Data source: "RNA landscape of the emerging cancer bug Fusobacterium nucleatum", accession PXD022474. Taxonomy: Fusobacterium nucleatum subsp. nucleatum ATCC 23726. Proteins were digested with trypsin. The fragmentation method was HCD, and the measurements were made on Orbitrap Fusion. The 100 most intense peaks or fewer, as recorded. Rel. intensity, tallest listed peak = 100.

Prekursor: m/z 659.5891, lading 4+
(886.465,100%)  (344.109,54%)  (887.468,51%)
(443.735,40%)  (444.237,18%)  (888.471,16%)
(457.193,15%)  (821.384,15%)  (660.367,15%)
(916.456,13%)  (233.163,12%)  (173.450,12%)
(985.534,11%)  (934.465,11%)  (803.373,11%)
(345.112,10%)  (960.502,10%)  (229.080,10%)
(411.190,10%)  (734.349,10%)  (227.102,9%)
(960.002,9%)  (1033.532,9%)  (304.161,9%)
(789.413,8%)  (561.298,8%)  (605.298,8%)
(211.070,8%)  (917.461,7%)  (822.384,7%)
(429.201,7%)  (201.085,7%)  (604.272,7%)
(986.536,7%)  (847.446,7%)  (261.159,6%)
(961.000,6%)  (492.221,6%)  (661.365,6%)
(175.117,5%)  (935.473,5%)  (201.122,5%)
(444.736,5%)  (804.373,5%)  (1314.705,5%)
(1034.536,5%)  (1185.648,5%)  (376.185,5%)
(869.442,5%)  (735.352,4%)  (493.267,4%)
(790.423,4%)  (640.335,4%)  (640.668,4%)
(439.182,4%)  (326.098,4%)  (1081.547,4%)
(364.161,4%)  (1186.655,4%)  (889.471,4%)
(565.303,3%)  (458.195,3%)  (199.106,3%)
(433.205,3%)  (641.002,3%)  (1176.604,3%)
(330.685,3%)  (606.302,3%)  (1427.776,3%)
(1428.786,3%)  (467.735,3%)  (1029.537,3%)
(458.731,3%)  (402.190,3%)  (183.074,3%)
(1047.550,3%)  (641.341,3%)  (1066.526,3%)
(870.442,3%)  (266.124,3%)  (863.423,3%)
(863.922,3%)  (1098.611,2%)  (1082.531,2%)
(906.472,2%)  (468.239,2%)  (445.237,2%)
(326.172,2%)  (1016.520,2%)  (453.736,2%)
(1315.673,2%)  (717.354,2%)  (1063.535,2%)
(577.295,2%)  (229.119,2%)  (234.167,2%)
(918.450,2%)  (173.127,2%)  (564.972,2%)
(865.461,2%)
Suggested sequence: [+42.0106]-ADDLFIPEHQLESIVPEVKEER
Confidence in the match: 0.45
Alternatives: [+42.0106]-ADDLFLPEHQLESIVPEVKEER (0.45)
Precursor neutral mass: 2634.327 Da
Annotated peaks (top candidate): 173.127 is int SI-CO | 175.117 is y1 | 199.106 is int PE-CO | 201.085 is a2 | 201.122 is int SI | 211.070 is b2-H2O | 227.102 is int PE | 229.080 is b2 | 229.119 is int DL | 233.163 is int LF-CO | 234.167 is int LF-CO M+1 | 261.159 is int LF | 266.124 is int HQ | 304.161 is y2 | 326.098 is b3-H2O | 326.172 is int VPE | 330.685 is y5++ | 344.109 is b3 | 345.112 is b3 M+1 | 364.161 is int PEH | 376.185 is int DLF | 429.201 is a4 | 433.205 is y3 | 439.182 is b4-H2O | 443.735 is y7++ | 444.237 is y7++ M+1 | 444.736 is y7++ M+2 | 445.237 is y7++ M+3 | 457.193 is b4 | 458.195 is b4 M+1 | 492.221 is int PEHQ | 493.267 is y8++ | 561.298 is y4 | 564.972 is y14+++ | 565.303 is y14+++ M+1 | 604.272 is b5 | 640.335 is y16+++ | 640.668 is y16+++ M+1 | 641.002 is y16+++ M+2 | 641.341 is y16+++ M+3 | 717.354 is b6 | 734.349 is int PEHQLE | 735.352 is int PEHQLE M+1 | 789.413 is y6 | 790.423 is y6 M+1 | 869.442 is y7-NH3 | 870.442 is y7-NH3 M+1 | 886.465 is y7 | 887.468 is y7 M+1 | 888.471 is y7 M+2 | 889.471 is y7 M+3 | 960.002 is y16++ | 960.502 is y16++ M+1 | 961.000 is y16++ M+2 | 985.534 is y8 | 986.536 is y8 M+1 | 1016.520 is y17++ | 1081.547 is y18-NH3++ | 1098.611 is y9 | 1185.648 is y10 | 1186.655 is y10 M+1 | 1314.705 is y11 | 1427.776 is y12 | 1428.786 is y12 M+1